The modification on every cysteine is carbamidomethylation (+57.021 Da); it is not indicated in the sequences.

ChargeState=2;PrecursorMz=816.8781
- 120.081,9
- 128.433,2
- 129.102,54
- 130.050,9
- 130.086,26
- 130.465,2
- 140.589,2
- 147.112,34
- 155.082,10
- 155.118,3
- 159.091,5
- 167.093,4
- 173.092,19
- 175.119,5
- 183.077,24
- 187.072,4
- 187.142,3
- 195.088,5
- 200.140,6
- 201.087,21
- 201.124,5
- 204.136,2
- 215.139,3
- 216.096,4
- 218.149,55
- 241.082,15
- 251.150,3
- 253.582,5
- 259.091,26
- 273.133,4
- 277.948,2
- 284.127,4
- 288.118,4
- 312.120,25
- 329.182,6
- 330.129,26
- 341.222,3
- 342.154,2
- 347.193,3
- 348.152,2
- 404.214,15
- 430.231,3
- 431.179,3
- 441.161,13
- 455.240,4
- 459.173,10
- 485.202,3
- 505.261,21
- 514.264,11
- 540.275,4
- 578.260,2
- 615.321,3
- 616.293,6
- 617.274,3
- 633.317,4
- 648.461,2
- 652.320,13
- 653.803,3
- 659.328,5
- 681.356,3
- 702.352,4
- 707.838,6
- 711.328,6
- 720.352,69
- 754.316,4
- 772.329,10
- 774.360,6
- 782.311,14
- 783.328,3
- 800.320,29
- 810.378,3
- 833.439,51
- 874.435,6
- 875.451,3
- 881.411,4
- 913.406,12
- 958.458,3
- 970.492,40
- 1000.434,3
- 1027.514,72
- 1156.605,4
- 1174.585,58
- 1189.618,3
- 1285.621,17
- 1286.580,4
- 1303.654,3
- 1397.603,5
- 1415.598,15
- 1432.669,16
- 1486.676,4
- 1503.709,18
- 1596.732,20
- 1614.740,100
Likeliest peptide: EAEEFGHLSQTGEAK
Match confidence: 99%
Mods: none; Calculated monoisotopic mass: 1631.7427 Da; Error: -0.7 ppm; Share of listed intensity explained: 78%; Bonds covered: 14 of 14; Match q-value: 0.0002; Protein match: enoyl-CoA hydratase (NEMVEDRAFT_v1g189124, A7SF39); Measured neutral mass: 1631.742 Da
What each peak is:
147.112 → y1
218.149 → y2
347.193 → y3
404.214 → y4
505.261 → y5
633.317 → y6
720.352 → y7
833.439 → y8
970.492 → y9
1027.514 → y10
514.264 → y10++
1174.585 → y11
652.320 → y12++
1432.669 → y13
1503.709 → y14
201.087 → b2
330.129 → b3
459.173 → b4
800.320 → b7
913.406 → b8
1000.434 → b9
1286.580 → b12
1415.598 → b13
129.102 → y1-H2O
130.086 → y1-NH3
200.140 → y2-H2O
201.124 → y2-NH3
329.182 → y3-H2O
616.293 → y6-NH3
1285.621 → y12-H2O
707.838 → y13-H2O++
1486.676 → y14-NH3
183.077 → b2-H2O
312.120 → b3-H2O
441.161 → b4-H2O
782.311 → b7-H2O
1397.603 → b13-H2O
173.092 → a2
431.179 → a4
772.329 → a7
167.093 → internal GH-CO
187.072 → internal GE
195.088 → internal GH
216.096 → internal SQ
241.082 → internal EE-H2O
251.150 → internal HL
259.091 → internal EE
288.118 → internal TGE
342.154 → internal FGH
430.231 → internal LSQT
455.240 → internal FGHL
120.081 → imm. F

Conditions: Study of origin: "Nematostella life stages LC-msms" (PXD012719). This one is from Nematostella vectensis. The sample was digested using trypsin. Spectra were acquired on Q Exactive. The peak lists were processed by MaxQuant, which moves fragments of known charge to their 1+ m/z.